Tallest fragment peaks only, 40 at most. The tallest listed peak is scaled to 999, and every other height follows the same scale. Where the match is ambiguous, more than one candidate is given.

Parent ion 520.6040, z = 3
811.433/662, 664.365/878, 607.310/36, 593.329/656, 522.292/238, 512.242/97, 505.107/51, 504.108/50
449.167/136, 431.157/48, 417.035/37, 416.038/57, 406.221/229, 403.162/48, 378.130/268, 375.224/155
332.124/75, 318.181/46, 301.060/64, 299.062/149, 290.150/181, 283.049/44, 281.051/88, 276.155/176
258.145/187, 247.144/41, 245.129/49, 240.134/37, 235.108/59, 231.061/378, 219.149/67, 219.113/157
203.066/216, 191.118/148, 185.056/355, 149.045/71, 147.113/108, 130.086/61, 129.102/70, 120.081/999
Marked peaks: 147.113 y1 +K, 276.155 y2 +E, 607.310 y5 +SIM, 129.102 y1-H2O, 130.086 y1-NH3, 258.145 y2-H2O
First choice: LQEIEGPSVSIMEK
Certainty: weak
Alternatives: none in contention
Observed mass: 1558.790 Da

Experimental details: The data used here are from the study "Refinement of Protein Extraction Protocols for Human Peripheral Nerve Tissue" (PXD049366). Source organism: Homo sapiens. Protease for the digest: trypsin. Instrument: Orbitrap Eclipse; fragmentation: HCD.